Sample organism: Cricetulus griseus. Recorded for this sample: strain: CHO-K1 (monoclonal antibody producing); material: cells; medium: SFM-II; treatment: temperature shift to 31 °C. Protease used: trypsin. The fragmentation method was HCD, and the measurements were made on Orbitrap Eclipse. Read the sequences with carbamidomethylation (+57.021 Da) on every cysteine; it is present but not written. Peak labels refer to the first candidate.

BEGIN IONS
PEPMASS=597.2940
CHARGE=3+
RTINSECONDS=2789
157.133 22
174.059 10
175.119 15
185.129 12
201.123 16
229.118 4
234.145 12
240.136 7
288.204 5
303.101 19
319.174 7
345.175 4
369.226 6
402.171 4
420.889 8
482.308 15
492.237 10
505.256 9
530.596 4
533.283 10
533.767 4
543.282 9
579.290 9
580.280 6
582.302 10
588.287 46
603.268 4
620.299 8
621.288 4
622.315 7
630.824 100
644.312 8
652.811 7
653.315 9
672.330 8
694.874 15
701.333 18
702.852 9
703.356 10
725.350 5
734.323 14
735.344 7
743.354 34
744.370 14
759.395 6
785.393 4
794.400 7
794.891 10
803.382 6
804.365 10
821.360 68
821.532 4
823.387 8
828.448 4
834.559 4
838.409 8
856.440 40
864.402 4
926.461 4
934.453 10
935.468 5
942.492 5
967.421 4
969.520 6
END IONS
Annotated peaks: {"234.145": "y2 +SK", "492.237": "y4 +EE", "620.299": "y5 +Q", "734.323": "y6 +N", "821.360": "y7 +S", "934.453": "y8 +L", "803.382": "y14^2", "185.129": "b2 +AL", "743.354": "b7", "856.440": "b8 +I", "969.520": "b9 +L", "345.175": "y3-H2O", "603.268": "y5-NH3", "725.350": "b7-H2O", "157.133": "a2", "828.448": "a8"}
Suggested sequence: ALEKEGDILSNQEESK
Conf.: 99%
Error: -7.8 ppm; Share of listed intensity explained: 33%; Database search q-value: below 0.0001; Organism: Cricetulus griseus; Stretches of unproven order: A1-L2, E3-D7, S15-K16